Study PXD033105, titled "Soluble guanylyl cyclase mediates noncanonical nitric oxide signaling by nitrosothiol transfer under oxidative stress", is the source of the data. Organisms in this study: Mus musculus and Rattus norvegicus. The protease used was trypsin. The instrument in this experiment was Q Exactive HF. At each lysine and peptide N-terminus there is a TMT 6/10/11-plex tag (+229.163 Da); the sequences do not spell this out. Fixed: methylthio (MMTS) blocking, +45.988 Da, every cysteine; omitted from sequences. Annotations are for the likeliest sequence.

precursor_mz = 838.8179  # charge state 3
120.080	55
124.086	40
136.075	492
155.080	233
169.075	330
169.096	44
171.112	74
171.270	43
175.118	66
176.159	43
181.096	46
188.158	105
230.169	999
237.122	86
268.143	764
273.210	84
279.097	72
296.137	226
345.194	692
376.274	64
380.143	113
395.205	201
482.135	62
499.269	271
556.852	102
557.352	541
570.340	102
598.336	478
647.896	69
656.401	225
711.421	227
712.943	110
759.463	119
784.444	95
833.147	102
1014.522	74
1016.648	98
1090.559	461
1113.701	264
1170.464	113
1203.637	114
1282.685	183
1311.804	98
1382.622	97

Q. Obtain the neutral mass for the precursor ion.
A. 2513.432 Da, which is the difference m/z − 1.00728 multiplied by 3.

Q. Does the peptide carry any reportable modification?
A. Negative.

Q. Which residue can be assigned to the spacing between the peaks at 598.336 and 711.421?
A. A difference of 113.085 is observed; it matches leucine or isoleucine (L/I), residue mass 113.084.

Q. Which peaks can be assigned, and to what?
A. 376.274 (y1+ +K) | 1016.648 (y5+) | 1113.701 (y6+ +P) | 557.352 (y6++) | 1311.804 (y8+ +PT) | 656.401 (y8++) | 712.943 (y9++ +L) | 345.194 (b1+ +D) | 499.269 (b3+ +PG) | 598.336 (b4+ +V) | 711.421 (b5+ +I) | 1090.559 (b8+ +TYD) | 1203.637 (b9+ +L) | 647.896 (y8-NH3++) | 1282.685 (b10-H2O+) | 570.340 (a4+) | 833.147 (parent-NH3+++) | 155.080 (PG internal) | 279.097 (YD internal) | 380.143 (TYD internal) | 136.075 (immonium Y) | 230.169 (whole tag)

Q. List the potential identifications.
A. DPGVITYDLPTPPGEKK
Confidence: 0.99
Other contenders: none

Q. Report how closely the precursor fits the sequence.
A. Compared with the calculated m/z (838.8189), the error amounts to -1.2 ppm.

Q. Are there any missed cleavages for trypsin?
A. 1, on the C-terminal side of K16.